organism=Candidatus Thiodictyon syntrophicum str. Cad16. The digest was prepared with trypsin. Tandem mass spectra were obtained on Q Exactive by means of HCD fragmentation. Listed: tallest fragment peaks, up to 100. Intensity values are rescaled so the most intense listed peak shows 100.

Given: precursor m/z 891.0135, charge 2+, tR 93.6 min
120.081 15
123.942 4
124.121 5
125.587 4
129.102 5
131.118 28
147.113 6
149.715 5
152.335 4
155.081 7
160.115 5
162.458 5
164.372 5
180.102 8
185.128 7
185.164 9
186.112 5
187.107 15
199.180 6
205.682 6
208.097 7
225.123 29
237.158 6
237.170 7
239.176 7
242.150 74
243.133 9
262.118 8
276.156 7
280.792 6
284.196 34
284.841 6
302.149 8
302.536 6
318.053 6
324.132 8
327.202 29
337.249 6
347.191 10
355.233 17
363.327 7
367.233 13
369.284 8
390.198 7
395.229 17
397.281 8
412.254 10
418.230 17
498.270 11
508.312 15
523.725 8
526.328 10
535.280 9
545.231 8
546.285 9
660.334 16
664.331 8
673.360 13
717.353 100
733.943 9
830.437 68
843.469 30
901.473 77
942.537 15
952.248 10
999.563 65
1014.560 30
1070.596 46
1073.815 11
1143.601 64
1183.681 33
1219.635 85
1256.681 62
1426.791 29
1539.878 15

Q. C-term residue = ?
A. Lysine, symbol K.

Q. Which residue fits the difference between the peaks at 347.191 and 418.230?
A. The gap is 71.039, which matches alanine (A), residue mass 71.037.

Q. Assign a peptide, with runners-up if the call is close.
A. LQLGLLELALGNGAAAEK
Est. probability: 99%

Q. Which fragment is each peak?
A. {"y1-18": 129.102, "y1": 147.113, "int LA": 185.128, "b2-17": 225.123, "b2": 242.150, "int LE": 243.133, "y2": 276.156, "int LGL": 284.196, "y3": 347.191, "b3": 355.233, "b4-17": 395.229, "int LGLL": 397.281, "b4": 412.254, "y4": 418.230, "b5-17": 508.312, "y6": 546.285, "y7": 660.334, "y8": 717.353, "y9": 830.437, "y10": 901.473, "y11": 1014.560, "y12": 1143.601, "y13": 1256.681, "y15": 1426.791, "y16": 1539.878}

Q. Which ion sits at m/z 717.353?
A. m/z 717.353: y8, the last 8 residues (GNGAAAEK), charge 1+.